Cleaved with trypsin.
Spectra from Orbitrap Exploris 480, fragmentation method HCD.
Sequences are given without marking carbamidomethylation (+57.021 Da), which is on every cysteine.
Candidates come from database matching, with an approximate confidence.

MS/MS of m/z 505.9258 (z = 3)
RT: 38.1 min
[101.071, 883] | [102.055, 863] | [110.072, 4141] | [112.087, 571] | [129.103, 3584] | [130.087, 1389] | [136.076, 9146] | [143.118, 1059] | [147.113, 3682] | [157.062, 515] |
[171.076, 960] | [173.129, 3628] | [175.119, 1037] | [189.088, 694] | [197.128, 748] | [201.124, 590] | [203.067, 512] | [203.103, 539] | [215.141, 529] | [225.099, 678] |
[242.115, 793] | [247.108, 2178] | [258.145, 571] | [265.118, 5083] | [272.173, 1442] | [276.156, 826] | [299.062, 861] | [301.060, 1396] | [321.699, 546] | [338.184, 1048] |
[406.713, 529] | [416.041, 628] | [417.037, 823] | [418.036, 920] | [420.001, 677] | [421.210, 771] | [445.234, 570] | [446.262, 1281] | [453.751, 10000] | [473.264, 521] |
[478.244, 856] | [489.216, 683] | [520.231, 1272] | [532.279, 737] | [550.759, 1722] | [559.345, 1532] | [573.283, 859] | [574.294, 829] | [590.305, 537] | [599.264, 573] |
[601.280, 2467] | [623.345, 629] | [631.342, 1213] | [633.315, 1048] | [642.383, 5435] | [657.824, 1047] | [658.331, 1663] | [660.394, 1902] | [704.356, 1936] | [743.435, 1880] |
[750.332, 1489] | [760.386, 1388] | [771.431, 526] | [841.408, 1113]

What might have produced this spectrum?
1) TVHSHIHALGQCR (0.99)

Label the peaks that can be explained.
y1 at 175.119, y4 at 520.231, y5 at 633.315, y6 at 704.356, y7 at 841.408, y7++ at 421.210, y11++ at 658.331, b2 at 201.124, b3 at 338.184, b7++ at 406.713, a2 at 173.129, imm Q at 101.071, imm H at 110.072, imm R-NH3 at 112.087

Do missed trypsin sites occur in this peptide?
No missed cleavages.

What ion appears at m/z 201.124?
m/z 201.124 corresponds to b2, i.e. the first 2 residues (TV), charge 1+.